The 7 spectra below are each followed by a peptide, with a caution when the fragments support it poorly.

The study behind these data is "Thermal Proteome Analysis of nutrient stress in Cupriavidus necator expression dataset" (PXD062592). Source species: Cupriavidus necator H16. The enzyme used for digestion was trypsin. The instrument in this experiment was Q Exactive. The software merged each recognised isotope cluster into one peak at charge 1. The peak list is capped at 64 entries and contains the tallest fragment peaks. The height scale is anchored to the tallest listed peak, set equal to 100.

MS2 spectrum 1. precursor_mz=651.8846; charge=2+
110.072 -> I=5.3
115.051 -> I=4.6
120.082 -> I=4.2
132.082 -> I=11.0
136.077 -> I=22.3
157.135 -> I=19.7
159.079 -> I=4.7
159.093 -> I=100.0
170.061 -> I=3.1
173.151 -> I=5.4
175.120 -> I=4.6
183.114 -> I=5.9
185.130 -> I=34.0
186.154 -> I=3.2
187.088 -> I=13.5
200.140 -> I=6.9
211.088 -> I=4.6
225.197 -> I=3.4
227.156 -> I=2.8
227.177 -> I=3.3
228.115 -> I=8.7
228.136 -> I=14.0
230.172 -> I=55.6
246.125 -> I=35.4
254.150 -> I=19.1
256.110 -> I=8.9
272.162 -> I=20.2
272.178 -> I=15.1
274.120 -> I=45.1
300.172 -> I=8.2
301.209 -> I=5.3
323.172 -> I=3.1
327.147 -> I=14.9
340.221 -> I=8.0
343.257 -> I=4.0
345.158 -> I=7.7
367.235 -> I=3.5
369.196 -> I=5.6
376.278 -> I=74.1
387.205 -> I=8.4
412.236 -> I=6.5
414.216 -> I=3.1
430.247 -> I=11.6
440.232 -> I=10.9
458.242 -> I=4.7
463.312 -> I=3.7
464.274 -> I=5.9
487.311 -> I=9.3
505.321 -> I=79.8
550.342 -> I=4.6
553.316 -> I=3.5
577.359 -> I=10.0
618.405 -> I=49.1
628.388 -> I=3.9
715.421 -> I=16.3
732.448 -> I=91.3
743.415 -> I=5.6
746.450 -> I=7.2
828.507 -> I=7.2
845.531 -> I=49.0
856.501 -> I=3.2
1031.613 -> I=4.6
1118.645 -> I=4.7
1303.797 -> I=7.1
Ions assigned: 157.135 a(2), 159.079 int AS, 159.093 imm. W, 185.130 b(2), 200.140 int LN-28, 228.136 int LN, 230.172 cleaved tag, 246.125 int SW-28, 254.150 b(3)-18, 256.110 int SW-18, 272.162 b(3), 272.178 int WL-28, 274.120 int SW, 300.172 int WL, 327.147 int ASW-18, 345.158 int ASW, 369.196 int SWL-18, 376.278 y(1), 387.205 int SWL, 414.216 int WLN, 430.247 a(4), 440.232 b(4)-18, 458.242 b(4), 487.311 y(2)-18, 505.321 y(2), 553.316 b(5)-18, 618.405 y(3), 715.421 y(4)-17, 732.448 y(4), 828.507 y(5)-17, 845.531 y(5), 1031.613 y(6), 1118.645 y(7)
Proposed peptide: LASWLNLEK[TMT6plex], probability 0.99
Bond coverage: 7 of 8 | Stretches of unproven order: L1-A2

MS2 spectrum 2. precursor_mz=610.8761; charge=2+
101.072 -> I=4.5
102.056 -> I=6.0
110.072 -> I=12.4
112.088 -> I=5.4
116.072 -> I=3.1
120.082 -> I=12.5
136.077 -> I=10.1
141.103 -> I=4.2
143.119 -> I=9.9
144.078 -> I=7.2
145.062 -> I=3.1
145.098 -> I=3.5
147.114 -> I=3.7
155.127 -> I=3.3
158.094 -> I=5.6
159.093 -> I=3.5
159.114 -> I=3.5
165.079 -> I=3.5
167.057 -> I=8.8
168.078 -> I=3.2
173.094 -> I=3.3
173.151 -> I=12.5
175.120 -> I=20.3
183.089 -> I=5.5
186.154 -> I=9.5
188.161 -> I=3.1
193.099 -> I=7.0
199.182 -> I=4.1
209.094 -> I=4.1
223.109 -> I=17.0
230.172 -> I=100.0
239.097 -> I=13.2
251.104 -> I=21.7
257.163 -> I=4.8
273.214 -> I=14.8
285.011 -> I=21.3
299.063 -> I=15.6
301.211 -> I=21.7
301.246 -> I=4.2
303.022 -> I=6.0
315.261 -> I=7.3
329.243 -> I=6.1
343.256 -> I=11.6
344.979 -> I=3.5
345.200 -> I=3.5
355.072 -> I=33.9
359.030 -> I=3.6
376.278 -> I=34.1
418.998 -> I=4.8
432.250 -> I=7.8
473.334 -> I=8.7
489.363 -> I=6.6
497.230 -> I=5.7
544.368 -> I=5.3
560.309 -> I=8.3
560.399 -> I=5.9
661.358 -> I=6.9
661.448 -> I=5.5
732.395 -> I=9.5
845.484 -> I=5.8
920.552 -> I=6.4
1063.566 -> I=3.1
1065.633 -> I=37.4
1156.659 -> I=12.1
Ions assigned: 101.072 imm. Q, 230.172 cleaved tag, 273.214 a(1), 301.211 b(1), 376.278 y(1), 432.250 b(2), 489.363 y(2), 560.309 b(3), 560.399 y(3), 661.358 b(4), 661.448 y(4), 732.395 b(5), 845.484 b(6), 920.552 y(6)
Proposed peptide: [TMT6plex]-AMQTAIK[TMT6plex], probability 0.99
Bond coverage: 6 of 6 | Stretches of unproven order: none

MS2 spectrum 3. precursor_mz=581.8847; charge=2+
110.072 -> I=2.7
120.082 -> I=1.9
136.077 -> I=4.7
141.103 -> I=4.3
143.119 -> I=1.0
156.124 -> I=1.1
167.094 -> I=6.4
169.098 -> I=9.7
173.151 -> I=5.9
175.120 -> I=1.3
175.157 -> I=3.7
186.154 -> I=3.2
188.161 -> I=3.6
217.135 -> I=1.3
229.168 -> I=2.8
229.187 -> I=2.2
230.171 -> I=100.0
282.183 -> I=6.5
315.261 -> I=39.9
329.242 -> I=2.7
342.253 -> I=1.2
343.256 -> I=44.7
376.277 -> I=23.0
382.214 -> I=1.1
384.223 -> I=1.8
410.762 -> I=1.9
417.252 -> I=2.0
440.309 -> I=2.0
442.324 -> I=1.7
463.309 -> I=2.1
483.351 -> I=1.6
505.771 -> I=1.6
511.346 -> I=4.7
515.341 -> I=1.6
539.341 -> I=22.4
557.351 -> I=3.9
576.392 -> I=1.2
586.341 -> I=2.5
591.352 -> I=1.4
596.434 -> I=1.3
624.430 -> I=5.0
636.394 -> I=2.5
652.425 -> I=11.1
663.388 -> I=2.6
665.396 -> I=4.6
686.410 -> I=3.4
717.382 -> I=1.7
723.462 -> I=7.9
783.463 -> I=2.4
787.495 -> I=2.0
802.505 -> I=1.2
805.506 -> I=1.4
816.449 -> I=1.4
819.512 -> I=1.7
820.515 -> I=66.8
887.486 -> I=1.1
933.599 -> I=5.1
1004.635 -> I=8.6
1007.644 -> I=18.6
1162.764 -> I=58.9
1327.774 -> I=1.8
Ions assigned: 230.171 cleaved tag, 315.261 a(1), 343.256 b(1), 376.277 y(1), 515.341 b(3), 819.512 y(6), 820.515 y(6) isotope
Proposed peptide: [TMT6plex]-LATITGK[TMT6plex] via the M+1 peak, probability 0.40; or [TMT6plex]-LATLTGK[TMT6plex] via the M+1 peak, probability 0.40

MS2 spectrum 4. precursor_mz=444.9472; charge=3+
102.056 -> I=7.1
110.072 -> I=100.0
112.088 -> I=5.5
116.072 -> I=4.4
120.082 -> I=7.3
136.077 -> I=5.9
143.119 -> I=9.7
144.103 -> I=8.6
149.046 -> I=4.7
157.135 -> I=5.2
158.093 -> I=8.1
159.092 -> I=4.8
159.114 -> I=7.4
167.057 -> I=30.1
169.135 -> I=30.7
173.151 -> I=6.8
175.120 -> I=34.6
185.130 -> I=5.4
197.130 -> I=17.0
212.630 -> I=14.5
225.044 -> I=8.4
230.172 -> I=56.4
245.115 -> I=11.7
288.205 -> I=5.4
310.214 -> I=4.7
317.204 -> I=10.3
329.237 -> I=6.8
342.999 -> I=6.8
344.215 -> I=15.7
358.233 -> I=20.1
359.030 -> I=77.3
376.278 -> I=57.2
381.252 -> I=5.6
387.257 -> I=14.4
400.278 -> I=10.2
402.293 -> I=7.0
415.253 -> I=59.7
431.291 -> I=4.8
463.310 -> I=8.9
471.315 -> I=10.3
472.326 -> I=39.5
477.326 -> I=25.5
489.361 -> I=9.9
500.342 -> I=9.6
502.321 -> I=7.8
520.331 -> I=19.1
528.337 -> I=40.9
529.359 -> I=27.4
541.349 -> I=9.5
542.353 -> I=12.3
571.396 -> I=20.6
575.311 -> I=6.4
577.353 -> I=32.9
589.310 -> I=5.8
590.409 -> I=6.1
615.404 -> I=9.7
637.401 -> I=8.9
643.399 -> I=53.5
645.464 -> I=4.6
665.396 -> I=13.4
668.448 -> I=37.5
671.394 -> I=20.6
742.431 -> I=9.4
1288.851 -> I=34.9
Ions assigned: 102.056 imm. E, 230.172 cleaved tag, 358.233 b(1), 376.278 y(1), 471.315 b(2), 477.326 y(2), 542.353 b(3), 590.409 y(3), 643.399 a(4), 671.394 b(4), 742.431 b(5)
Proposed peptide: [TMT6plex]-QIAEALTK[TMT6plex] via the M+1 peak, probability 0.90
Bond coverage: 7 of 7 | Stretches of unproven order: none

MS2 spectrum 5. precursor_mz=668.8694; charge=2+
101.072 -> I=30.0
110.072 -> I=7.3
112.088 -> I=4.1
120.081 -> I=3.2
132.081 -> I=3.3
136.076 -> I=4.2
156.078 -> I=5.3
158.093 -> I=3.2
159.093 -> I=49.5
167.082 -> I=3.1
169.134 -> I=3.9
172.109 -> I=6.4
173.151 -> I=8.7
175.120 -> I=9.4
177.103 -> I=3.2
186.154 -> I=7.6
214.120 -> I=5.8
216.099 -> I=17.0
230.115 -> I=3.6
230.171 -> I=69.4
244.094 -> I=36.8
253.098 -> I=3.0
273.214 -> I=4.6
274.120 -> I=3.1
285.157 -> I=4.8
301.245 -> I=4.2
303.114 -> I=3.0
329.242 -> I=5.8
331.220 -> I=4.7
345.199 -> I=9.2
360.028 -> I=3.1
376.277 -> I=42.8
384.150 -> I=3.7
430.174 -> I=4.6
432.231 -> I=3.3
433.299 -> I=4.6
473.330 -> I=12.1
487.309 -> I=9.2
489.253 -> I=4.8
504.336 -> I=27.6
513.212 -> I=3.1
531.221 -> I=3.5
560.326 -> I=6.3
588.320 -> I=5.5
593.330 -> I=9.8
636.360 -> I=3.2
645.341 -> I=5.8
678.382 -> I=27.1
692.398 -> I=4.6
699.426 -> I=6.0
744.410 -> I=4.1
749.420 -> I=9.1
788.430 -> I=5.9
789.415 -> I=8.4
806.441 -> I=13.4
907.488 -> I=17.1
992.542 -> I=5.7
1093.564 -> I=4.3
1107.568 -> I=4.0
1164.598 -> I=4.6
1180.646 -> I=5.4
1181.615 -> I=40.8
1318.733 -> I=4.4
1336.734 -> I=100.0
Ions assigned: 230.171 cleaved tag, 345.199 b(1), 376.277 y(1), 432.231 b(2), 433.299 y(2), 489.253 b(3), 560.326 a(4), 588.320 b(4), 593.330 y(3), 645.341 b(5), 692.398 y(4), 744.410 b(6), 749.420 y(5), 992.542 y(8), 1336.734 prec
Proposed peptide: [TMT6plex]-DSGVGVC[Carbamidomethyl]GK[TMT6plex], probability 0.90
Bond coverage: 8 of 8 | Stretches of unproven order: none

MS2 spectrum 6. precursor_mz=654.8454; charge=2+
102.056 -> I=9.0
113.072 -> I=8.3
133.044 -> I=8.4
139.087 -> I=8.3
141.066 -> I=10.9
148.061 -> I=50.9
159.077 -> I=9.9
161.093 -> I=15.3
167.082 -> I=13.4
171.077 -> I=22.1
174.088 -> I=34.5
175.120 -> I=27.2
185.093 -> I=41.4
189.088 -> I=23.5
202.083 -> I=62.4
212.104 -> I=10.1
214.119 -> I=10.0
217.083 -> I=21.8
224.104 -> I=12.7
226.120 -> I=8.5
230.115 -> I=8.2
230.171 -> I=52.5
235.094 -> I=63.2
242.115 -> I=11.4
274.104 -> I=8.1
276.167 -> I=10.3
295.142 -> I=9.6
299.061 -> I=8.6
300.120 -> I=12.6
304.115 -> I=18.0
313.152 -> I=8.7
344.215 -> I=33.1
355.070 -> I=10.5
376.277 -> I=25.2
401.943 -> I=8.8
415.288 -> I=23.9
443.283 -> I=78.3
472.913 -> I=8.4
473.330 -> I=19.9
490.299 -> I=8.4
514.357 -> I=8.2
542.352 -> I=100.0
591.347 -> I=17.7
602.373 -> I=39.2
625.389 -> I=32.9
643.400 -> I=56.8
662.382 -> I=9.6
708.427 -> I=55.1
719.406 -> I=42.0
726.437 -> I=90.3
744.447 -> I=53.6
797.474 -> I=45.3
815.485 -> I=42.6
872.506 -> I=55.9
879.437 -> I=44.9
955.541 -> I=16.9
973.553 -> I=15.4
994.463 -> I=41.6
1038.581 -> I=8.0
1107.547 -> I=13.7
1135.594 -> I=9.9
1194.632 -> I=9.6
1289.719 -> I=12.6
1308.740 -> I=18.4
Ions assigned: 102.056 imm. E, 141.066 int GT-18, 148.061 y(1), 159.077 int GT, 161.093 int TS-28, 171.077 int TS-18, 189.088 int TS, 212.104 int TAG-18, 217.083 y(2)-18, 230.115 int TAG, 230.171 cleaved tag, 235.094 y(2), 344.215 b(1), 415.288 a(2), 443.283 b(2), 514.357 a(3), 542.352 b(3), 625.389 b(4)-18, 643.400 b(4), 726.437 b(5)-18, 744.447 b(5), 797.474 b(6)-18, 815.485 b(6), 872.506 b(7), 955.541 b(8)-18, 973.553 b(8)
Proposed peptide: [TMT6plex]-NVVTTAGTTSE, probability 0.99
Bond coverage: 10 of 10 | Stretches of unproven order: none

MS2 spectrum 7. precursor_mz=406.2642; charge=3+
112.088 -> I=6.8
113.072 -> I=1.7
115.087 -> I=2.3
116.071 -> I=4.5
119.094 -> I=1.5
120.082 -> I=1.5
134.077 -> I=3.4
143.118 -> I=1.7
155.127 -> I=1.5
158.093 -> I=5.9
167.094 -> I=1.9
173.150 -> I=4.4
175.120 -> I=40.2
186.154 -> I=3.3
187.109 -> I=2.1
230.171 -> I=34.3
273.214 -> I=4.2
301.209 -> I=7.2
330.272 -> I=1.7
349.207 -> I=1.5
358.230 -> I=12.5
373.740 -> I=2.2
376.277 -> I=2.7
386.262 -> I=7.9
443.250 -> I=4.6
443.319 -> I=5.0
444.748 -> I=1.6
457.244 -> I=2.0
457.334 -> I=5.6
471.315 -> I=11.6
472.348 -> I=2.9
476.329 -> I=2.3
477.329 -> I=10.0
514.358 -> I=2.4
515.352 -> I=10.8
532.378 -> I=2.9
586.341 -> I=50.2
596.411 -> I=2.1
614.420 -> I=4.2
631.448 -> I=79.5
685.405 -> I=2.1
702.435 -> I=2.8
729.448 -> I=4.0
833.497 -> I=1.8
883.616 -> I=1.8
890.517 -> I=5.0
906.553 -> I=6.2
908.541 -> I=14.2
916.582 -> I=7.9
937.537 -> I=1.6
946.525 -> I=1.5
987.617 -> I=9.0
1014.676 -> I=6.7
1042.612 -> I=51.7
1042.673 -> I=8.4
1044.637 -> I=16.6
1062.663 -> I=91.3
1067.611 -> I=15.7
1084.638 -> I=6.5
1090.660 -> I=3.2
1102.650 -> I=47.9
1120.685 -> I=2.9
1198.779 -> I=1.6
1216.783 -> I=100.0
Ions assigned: 112.088 imm. R-17, 158.093 y(1)-17, 175.120 y(1), 230.171 cleaved tag, 273.214 a(1), 301.209 b(1), 358.230 b(2), 373.740 y(4)^2+, 443.319 a(3), 471.315 b(3), 515.352 y(2)-17, 532.378 y(2), 586.341 b(4), 614.420 y(3)-17, 631.448 y(3), 685.405 b(5), 729.448 y(4)-17, 916.582 y(6), 1014.676 a(6), 1042.673 b(6), 1216.783 prec
Proposed peptide: [TMT6plex]-AGLDVK[TMT6plex]R, probability 0.99
Bond coverage: 6 of 6 | Stretches of unproven order: none